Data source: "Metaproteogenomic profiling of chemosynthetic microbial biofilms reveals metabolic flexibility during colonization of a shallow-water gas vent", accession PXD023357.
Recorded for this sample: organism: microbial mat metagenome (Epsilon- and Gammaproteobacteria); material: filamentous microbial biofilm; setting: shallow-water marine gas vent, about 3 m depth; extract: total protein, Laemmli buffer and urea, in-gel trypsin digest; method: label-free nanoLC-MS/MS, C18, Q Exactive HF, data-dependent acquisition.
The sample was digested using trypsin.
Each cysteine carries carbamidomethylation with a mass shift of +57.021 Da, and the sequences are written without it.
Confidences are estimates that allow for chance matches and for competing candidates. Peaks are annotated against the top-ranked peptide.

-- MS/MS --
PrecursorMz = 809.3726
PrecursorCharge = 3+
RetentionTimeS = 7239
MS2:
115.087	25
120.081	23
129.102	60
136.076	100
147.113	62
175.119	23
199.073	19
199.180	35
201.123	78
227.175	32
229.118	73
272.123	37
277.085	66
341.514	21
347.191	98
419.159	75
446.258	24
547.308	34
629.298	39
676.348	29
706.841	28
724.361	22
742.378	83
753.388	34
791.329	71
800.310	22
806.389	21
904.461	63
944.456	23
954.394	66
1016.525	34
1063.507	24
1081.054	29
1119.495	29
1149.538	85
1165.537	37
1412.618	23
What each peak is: 347.191 -> y3 | 742.378 -> b7 | 419.159 -> b4 | 904.461 -> y8 | 147.113 -> y1 | 129.102 -> y1-H2O | 629.298 -> b6 | 272.123 -> b3 | 1165.537 -> y11 | 547.308 -> y5 | 676.348 -> y6 | 115.087 -> a2 | 446.258 -> y4 | 944.456 -> b9
First choice: AAEM(+15.99)PIIMASTEGGM(+15.99)DIETVAEK (95%)
PTMs: oxidation on M4 and oxidation on M15; Calculated monoisotopic mass: 2425.1063 Da; Mass error: -4.2 ppm; Share of listed intensity explained: 42%; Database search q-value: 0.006